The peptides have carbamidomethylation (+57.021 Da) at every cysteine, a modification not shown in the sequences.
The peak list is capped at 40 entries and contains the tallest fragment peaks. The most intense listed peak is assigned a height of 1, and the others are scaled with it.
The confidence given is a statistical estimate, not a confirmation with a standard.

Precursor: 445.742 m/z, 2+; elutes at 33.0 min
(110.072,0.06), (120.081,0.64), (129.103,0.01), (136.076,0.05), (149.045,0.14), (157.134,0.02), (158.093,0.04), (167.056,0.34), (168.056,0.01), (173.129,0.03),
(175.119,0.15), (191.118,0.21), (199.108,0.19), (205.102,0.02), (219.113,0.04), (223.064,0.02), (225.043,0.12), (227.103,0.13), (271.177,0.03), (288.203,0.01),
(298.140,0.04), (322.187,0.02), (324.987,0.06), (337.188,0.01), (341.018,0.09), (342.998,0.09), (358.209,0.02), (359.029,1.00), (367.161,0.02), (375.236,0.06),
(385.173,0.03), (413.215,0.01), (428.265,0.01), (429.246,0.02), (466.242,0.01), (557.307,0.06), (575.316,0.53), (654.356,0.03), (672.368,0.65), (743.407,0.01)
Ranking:
1) FAPEASIR	0.99
PTMs: none
Share of listed intensity explained: 58%
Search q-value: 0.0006
Observed mass: 889.469 Da
Marked peaks:
- y6, 672.368
- Imm-F, 120.081
- y5, 575.316
- a2, 191.118
- PE-CO internal, 199.108
- y1, 175.119
- PE internal, 227.103
- y5-H2O, 557.307
- y3, 375.236
- APE internal, 298.140
- b2, 219.113
- y1-NH3, 158.093
- y2-NH3, 271.177
- PEAS internal, 385.173
- y6-H2O, 654.356
- y3-NH3, 358.209
- y4-NH3, 429.246
- y4-H2O, 428.265
- y7, 743.407
- y2, 288.203

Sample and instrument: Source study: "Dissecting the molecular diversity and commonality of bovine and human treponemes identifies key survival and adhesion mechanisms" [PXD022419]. The peptides result from digestion with trypsin. Instrument used: Q Exactive.